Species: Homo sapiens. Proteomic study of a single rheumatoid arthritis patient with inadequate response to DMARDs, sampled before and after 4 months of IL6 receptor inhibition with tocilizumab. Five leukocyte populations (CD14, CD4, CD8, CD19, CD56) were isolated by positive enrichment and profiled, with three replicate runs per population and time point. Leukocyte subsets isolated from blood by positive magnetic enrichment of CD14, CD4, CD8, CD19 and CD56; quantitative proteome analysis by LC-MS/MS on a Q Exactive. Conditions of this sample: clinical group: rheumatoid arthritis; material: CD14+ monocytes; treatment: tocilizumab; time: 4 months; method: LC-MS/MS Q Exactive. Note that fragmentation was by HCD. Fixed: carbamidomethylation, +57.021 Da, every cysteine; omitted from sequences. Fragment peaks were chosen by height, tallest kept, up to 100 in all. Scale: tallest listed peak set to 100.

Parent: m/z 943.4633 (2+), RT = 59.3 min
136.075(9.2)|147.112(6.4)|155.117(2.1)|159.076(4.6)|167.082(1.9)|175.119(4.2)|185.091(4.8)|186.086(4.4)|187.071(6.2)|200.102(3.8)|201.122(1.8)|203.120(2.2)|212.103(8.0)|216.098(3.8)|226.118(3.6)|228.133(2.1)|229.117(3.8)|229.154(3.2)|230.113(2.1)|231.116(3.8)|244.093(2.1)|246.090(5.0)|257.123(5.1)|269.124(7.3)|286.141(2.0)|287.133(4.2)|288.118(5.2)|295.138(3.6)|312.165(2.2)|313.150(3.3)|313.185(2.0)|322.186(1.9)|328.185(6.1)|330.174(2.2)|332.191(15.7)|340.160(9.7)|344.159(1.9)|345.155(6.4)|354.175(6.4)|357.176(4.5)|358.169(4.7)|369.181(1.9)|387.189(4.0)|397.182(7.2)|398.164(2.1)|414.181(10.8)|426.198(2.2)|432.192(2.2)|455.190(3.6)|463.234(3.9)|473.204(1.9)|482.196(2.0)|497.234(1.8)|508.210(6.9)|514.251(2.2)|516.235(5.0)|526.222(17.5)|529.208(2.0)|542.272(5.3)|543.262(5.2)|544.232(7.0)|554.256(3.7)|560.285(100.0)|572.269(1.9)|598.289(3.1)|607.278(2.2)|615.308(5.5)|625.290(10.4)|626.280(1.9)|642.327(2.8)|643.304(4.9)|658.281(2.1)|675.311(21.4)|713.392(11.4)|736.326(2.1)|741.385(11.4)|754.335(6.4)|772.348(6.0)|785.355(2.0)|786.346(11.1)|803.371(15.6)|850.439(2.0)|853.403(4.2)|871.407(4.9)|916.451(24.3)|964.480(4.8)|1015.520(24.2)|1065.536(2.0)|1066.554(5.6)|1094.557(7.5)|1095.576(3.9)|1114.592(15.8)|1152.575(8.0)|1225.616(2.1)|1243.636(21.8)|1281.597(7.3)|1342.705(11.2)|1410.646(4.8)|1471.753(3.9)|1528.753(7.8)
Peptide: AGAGTGEVEVVIQDPMGQK (confident, 99%)
PTMs: none
Molecular formula: C79H132N22O29S
Backbone bonds with an ion: 15 of 18
Measured neutral mass: 1884.912 Da
Stretches of unproven order: A1-A3, G17-Q18
Identified fragments:
147.112	y1
332.191	y3
463.234	y4
560.285	y5
675.311	y6
803.371	y7
916.451	y8
1015.520	y9
1114.592	y10
1243.636	y11
1342.705	y12
1471.753	y13
1528.753	y14
200.102	b3
257.123	b4
358.169	b5
544.232	b7
643.304	b8
772.348	b9
871.407	b10
543.262	y5-NH3
658.281	y6-NH3
785.355	y7-H2O
786.346	y7-NH3
1225.616	y11-H2O
340.160	b5-H2O
397.182	b6-H2O
526.222	b7-H2O
625.290	b8-H2O
754.335	b9-H2O
853.403	b10-H2O
1065.536	b12-H2O
330.174	a5
615.308	a8
159.076	GT internal
186.086	GQ internal
187.071	GE internal
201.122	EV-CO internal
212.103	AGT-H2O internal
216.098	GTG internal
229.117	EV internal
230.113	AGT internal
244.093	QD internal
286.141	GEV internal
287.133	GAGT internal
288.118	TGE internal
328.185	VEV internal
357.176	IQD internal
387.189	TGEV internal
414.181	PMGQ internal